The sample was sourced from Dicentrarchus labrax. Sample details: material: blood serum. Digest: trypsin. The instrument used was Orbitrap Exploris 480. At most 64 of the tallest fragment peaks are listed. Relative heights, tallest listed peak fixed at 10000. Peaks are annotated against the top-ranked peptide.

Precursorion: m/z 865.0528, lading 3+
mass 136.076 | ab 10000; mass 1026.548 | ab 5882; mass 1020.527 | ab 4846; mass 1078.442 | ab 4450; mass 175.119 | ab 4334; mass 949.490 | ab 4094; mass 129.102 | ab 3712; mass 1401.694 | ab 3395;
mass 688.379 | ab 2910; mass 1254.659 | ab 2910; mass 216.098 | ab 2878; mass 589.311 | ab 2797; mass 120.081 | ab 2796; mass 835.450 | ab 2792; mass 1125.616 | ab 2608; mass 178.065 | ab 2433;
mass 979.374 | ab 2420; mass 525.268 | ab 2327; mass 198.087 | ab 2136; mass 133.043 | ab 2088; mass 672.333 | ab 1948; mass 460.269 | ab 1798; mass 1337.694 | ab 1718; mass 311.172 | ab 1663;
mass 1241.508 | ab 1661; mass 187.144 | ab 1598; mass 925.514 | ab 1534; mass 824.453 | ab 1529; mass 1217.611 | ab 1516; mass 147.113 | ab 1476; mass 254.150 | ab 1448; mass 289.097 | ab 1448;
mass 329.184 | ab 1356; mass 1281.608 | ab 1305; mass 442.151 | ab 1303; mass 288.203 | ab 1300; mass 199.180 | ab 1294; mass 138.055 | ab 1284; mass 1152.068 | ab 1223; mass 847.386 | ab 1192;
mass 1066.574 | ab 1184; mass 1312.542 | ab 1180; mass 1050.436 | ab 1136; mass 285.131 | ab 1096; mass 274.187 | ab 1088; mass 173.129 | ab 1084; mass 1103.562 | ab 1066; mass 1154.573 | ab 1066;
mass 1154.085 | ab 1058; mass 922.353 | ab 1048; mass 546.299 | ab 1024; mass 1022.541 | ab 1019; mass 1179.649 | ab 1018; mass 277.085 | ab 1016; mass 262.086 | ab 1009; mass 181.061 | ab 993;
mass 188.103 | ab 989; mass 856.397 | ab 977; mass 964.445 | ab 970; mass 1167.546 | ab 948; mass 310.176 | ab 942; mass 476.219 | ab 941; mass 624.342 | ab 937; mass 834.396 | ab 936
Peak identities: 175.119 -> y1 +R, 274.187 -> y2 +V, 460.269 -> y3 +W, 589.311 -> y4 +E, 688.379 -> y5 +V, 835.450 -> y6 +F, 949.490 -> y7 +N, 1020.527 -> y8 +A, 1281.608 -> y10 +NM[Oxidation], 442.151 -> b4, 922.353 -> b8, 979.374 -> b9 +G, 1078.442 -> b10 +V, 1241.508 -> b11 +Y, 1312.542 -> b12 +A, 1103.562 -> y9-CH4SO, 1217.611 -> y10-CH4SO, 262.086 -> int NM[Oxidation], 120.081 -> Imm-F, 133.043 -> Imm-C(cam), 136.076 -> Imm-Y
Possible identities:
#1 GC[Carbamidomethyl]SHPGYYGVYANM[Oxidation]ANFVEWVR: 0.99
Molecular formula: C117H161N31O33S2 | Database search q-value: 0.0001 | Precursor neutral mass: 2592.137 Da